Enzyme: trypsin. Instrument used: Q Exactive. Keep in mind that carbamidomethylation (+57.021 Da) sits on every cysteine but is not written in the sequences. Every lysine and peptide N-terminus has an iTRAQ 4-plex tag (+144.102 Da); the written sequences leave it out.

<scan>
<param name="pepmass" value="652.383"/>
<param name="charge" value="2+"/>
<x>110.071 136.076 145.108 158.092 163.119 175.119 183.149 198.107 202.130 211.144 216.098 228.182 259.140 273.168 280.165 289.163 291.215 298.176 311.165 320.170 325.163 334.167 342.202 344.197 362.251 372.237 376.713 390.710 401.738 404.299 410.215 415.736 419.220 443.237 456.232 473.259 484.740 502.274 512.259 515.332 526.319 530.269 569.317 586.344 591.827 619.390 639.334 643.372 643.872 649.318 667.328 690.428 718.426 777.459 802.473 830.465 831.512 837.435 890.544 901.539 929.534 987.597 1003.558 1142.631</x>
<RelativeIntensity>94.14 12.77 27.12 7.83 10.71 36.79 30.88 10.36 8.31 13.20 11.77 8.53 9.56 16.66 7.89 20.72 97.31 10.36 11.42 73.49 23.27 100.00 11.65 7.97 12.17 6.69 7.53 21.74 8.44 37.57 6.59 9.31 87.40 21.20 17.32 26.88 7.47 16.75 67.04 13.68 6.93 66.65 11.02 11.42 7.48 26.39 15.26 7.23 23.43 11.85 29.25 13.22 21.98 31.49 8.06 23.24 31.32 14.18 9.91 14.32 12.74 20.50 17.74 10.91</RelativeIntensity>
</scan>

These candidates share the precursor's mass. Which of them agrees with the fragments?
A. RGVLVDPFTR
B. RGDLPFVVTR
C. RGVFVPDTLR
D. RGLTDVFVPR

Answer: B, RGDLPFVVTR. Matched ions (b and y): 3 for A, 10 for B, 3 for C and 4 for D.

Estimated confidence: 0.99
Peak assignments:
175.119: y1
831.512: y7
145.108: tag ion
473.259: b3
643.872: precursor-NH3^2
830.465: b6
718.426: y6
1003.558: y9
456.232: b3-NH3
901.539: a7
929.534: b7
342.202: b5^2
586.344: b4
569.317: b4-NH3
259.140: y2-NH3
415.736: b6^2
802.473: a6
344.197: internal PFV
158.092: y1-NH3